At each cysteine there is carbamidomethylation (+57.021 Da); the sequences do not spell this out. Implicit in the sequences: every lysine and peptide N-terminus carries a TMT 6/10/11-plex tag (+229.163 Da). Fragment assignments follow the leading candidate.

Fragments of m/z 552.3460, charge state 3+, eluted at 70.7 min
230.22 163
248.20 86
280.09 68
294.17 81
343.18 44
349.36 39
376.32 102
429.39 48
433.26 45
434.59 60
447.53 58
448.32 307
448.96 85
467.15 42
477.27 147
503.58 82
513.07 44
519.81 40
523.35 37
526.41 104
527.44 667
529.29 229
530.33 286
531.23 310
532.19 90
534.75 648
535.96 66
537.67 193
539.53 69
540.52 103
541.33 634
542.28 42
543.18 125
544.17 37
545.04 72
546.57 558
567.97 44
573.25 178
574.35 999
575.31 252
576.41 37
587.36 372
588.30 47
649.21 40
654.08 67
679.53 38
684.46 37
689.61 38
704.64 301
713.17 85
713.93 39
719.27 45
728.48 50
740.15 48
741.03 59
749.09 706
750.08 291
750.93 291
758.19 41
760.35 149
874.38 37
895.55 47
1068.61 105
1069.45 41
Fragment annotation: 294.17 b1++ | 376.32 y1+ | 448.32 b4++ | 477.27 y2+ | 534.75 y7++ | 541.33 b5++ | 546.57 parent-H2O+++ | 574.35 y3+ | 575.31 y3+ iso1 | 587.36 b1+ | 588.30 b1+ iso1 | 684.46 b2+ | 760.35 y4+ | 874.38 y5+ | 895.55 b4+ | 1068.61 y7+ | 1069.45 y7+ iso1
Assignment: KPPNWPTK 0.99
PTMs: only the fixed ones
Mass error: -0.8 ppm
Explained intensity: 44%
Bonds covered: 7 of 7
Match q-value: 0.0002
Source protein: Uncharacterized protein (PAPYR_6470, A0ABQ8UKE6)
Location: 1288-1295
Species: Paratrimastix pyriformis
Measured neutral mass: 1654.016 Da
Stretches of unproven order: none

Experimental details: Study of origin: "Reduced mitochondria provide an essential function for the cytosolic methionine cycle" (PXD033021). Sampled organism(s): Paratrimastix pyriformis. Recorded for this sample: material: cells; tmt channels: differential centrifugation subcellular fractions (LOPIT). Cleaved with trypsin. Instrument: Orbitrap Fusion; fragmentation: CID. Expect fragment mass errors of up to 0.5 m/z.